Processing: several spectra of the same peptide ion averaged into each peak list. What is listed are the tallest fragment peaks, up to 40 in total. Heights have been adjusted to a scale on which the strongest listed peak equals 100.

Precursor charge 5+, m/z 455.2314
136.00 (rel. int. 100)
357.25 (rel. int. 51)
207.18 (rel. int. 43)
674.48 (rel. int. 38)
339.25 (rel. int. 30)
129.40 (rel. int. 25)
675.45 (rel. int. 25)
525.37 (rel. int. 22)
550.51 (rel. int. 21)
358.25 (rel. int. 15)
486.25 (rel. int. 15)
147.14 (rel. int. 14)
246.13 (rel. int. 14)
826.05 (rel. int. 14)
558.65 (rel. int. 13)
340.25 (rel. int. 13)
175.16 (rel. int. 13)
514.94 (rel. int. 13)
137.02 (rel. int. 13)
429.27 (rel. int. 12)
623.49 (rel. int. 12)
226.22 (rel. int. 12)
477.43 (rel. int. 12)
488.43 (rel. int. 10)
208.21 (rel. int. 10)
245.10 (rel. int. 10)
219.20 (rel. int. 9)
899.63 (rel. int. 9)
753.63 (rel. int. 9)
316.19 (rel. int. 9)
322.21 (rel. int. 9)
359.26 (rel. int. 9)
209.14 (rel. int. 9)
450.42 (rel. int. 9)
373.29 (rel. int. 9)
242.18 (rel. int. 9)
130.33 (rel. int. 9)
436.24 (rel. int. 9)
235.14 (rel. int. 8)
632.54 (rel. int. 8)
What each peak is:
imm Y 136.00
b3 357.25
b3-H2O 339.25
b5 525.37
y9²⁺ 550.51
b3 M+1 358.25
y1 147.14
y14²⁺ 826.05
y8²⁺ 514.94
b2 226.22
y7 899.63
y7²⁺ 450.42
y3 373.29
b4-H2O 436.24
Top hit: KPMPAPGSDEYAELERKPEK
ID confidence: 0.99
Not ruled out: n/a
Modifications: none
Formula: C99H158N26O33S
Monoisotopic mass: 2271.1205 Da
Intensity explained: 47%
Cleavages seen: 9 of 19
Residues the ladder does not order: K1-P2, P4-A5, G7-Y11, L14-K17, P18-E19

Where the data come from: Sample species: Zea mays. Fragmentation used: HCD. The fragment scans are low resolution (about ±0.5 m/z).